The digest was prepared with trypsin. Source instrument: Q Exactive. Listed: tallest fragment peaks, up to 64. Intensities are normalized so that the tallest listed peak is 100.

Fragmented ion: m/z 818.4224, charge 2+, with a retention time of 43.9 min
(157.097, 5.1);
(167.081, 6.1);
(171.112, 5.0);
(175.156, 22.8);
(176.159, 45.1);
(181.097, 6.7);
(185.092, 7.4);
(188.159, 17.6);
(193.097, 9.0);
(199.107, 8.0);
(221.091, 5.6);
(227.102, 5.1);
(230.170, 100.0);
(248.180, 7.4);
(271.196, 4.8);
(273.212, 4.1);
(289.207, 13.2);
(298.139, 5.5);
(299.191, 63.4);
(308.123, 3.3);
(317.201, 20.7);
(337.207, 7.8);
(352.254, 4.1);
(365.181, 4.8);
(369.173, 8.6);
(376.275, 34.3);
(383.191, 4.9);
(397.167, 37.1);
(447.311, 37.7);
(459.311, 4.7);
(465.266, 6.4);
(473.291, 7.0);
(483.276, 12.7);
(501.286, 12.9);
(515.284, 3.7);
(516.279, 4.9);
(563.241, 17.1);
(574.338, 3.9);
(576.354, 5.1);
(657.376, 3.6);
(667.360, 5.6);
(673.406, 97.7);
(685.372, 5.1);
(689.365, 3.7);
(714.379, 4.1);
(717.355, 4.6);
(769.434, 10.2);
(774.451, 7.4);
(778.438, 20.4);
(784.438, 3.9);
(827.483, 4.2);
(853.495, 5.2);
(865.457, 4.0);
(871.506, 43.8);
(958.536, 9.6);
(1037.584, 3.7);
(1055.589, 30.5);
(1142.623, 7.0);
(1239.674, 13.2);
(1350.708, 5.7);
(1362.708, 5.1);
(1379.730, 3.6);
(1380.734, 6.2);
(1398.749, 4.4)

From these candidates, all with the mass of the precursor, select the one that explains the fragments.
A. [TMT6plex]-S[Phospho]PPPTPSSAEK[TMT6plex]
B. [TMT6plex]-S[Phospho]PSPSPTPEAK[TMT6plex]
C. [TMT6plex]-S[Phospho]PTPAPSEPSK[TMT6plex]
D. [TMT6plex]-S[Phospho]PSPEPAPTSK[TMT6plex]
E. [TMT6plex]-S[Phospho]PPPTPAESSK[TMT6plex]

[TMT6plex]-S[Phospho]PSPSPTPEAK[TMT6plex], labeled B.

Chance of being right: 0.99
Peak annotations:
m/z 157.097: int PS-28
m/z 167.081: int PS-18
m/z 171.112: int PT-28
m/z 181.097: int PT-18
m/z 185.092: int PS
m/z 199.107: int PT
m/z 227.102: int PE
m/z 230.170: intact tag
m/z 298.139: int PEA
m/z 369.173: a1
m/z 376.275: y1
m/z 383.191: int PSPT
m/z 397.167: b1
m/z 447.311: y2
m/z 483.276: b3-98
m/z 563.241: b3-18
m/z 576.354: y3
m/z 667.360: b5-98
m/z 673.406: y4
m/z 769.434: parent-98^2+
m/z 774.451: y5
m/z 853.495: y6-18
m/z 865.457: b7-98
m/z 871.506: y6
m/z 958.536: y7
m/z 1037.584: y8-18
m/z 1055.589: y8
m/z 1142.623: y9
m/z 1239.674: y10